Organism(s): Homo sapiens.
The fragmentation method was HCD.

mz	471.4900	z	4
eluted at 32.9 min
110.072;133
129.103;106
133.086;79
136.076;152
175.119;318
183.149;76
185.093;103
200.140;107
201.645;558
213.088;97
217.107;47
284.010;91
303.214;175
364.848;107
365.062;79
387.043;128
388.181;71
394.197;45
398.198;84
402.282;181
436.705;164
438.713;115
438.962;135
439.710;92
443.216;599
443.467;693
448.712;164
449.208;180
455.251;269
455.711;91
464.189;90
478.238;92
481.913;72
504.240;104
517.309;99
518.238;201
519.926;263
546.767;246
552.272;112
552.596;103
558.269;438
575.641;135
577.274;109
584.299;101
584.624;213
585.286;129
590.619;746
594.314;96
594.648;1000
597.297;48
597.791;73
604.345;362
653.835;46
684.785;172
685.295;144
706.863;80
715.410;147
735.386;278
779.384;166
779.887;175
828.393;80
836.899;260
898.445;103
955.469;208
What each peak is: 175.119 -> y1; 303.214 -> y2; 402.282 -> y3; 201.645 -> y3^2; 517.309 -> y4; 604.345 -> y5; 735.386 -> y6; 898.445 -> y7; 955.469 -> y8; 478.238 -> y8^2; 546.767 -> y9^2; 364.848 -> y9^3; 597.297 -> y10^2; 653.835 -> y11^2; 481.913 -> y12^3; 779.384 -> y14^2; 519.926 -> y14^3; 836.899 -> y15^2; 558.269 -> y15^3; 590.619 -> y16^3; 443.216 -> y16^4; 577.274 -> b6; 828.393 -> y15-NH3^2; 183.149 -> a2; 185.093 -> PD-CO internal; 213.088 -> PD internal; 464.189 -> PDGGH internal; 110.072 -> immonium H; 136.076 -> immonium Y; 443.467 -> y16^4 M+1; 779.887 -> y14^2 M+1
ID: LPDGGHLTHGYMSDVKR [probable, 90%]
PTMs: none; Chemical formula: C81H127N25O25S; Calculated mass: 1881.9156 Da; Error: +8.1 ppm; Intensity explained: 59%; Backbone bonds with an ion: 15 of 16; Protein match: Serine hydroxymethyltransferase, mitochondrial (SHMT2, P34897); Residues: 166-182; Measured neutral mass: 1881.931 Da